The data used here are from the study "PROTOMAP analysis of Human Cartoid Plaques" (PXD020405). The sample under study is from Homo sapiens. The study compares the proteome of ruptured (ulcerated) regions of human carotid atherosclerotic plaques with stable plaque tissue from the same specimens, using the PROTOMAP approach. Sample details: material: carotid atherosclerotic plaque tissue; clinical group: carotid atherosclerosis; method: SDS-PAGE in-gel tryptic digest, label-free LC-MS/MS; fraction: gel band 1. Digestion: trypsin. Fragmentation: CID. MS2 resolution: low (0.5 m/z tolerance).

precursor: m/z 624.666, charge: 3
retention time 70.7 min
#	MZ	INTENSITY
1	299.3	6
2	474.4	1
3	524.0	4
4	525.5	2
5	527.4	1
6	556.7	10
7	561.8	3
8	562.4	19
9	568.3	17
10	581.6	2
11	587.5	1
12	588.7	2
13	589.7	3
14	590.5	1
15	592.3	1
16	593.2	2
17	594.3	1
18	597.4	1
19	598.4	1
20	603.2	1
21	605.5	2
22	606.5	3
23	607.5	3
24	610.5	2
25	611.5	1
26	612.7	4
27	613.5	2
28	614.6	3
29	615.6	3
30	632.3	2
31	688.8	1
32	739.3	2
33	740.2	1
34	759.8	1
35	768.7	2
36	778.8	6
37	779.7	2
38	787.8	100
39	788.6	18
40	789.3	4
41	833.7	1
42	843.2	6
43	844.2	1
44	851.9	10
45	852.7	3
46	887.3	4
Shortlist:
- VAQPTITDNKD(+57.02)GTVTVR - 0.50
- VAQPTITD(+57.02)NKDGTVTVR - 0.20
The fragments leave the site open.
Observed mass: 1870.976 Da
Fragment ions (best match): b3 299.3; y9 2+ 524.0; y15-H2O 3+ or y15-NH3 3+ 562.4; y15 3+ 568.3; b6 610.5; b6 isotope 611.5; y6-H2O 614.6; y14 2+ 787.8; y15 2+ 851.9; y16 2+ 887.3